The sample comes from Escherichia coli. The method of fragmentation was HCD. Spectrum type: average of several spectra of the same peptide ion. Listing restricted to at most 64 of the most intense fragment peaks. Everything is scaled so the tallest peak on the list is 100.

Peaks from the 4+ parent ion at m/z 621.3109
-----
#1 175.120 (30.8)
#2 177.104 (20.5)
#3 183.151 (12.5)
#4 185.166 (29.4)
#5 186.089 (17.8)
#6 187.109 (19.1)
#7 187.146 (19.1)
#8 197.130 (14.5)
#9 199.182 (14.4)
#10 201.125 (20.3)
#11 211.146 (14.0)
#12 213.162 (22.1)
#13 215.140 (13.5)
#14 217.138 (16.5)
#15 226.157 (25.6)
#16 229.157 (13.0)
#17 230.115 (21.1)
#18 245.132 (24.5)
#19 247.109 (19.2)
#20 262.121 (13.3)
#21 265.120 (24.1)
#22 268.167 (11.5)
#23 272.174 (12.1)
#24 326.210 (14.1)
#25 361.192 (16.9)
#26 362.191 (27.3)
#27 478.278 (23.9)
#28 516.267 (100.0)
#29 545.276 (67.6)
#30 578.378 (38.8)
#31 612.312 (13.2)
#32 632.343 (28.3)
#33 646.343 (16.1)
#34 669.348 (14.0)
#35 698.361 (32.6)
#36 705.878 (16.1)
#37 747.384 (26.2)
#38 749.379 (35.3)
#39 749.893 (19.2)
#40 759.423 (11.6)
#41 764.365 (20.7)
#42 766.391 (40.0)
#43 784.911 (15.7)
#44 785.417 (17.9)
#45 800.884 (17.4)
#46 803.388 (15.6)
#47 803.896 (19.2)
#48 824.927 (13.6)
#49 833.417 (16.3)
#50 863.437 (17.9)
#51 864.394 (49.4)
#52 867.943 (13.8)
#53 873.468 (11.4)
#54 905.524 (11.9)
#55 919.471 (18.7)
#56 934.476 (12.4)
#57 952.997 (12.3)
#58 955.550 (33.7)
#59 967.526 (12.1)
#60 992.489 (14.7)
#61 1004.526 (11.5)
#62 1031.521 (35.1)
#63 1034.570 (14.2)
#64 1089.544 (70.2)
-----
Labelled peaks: y1 +R (175.120), y7 (864.394), y8 +K (992.489), y9 +P (1089.544), y9++ (545.276), y13++ (803.896), y14++ +K (867.943), y16++ +GL (952.997), y17+++ +T (669.348), y18+++ +S (698.361), y19+++ +F (747.384), y20+++ +G (766.391), b3 +GGA (186.089), y4-NH3 (516.267)
Suggested sequence: GGAGFSTGLKWSLMPKDESMNIR
Reliability: 0.99
Lower-ranked matches: n/a
Mods: none; Formula: C108H172N30O33S2; Protein's organism: Escherichia coli